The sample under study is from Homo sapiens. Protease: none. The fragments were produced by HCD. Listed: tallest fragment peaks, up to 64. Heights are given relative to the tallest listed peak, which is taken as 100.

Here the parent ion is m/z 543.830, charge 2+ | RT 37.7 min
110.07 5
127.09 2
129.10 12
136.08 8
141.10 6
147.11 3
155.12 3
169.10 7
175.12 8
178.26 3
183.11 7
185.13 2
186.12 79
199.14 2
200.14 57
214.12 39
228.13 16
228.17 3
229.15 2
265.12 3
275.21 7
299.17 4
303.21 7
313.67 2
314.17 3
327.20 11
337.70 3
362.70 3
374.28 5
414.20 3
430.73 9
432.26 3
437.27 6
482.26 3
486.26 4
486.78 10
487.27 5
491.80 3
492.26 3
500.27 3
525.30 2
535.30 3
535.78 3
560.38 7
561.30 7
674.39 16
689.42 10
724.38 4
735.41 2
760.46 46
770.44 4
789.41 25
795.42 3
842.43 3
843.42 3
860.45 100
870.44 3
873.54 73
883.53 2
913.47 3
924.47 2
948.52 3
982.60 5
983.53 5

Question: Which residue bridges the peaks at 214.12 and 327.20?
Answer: The distance between the peaks is 113.08, which fits the residue mass of leucine or isoleucine (L/I), 113.08.

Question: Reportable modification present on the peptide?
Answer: No.

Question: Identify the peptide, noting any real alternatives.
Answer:
1. NVIAESVVKK (secure)

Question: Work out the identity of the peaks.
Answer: 186.12 a_2 | 873.54 y_8 | 760.46 y_7 | 214.12 b_2 | 129.10 y_1-H2O | 327.20 b_3 | 689.42 y_6 | 560.38 y_5 | 275.21 y_2 | 437.27 y_8^2 | 374.28 y_3 | 795.42 b_8-NH3 | 147.11 y_1 | 228.17 internal VK | 314.17 internal IAE | 185.13 internal IA | 199.14 internal VV
Likely co-fragmented peptide: NIADIEEKR (2+), giving 175.12 y_1 | 228.13 b_2 | 299.17 b_3 | 303.21 y_2 | 414.20 b_4 | 432.26 y_3 | 561.30 y_4 | 674.39 y_5 | 789.41 y_6 | 860.45 y_7 | 913.47 b_8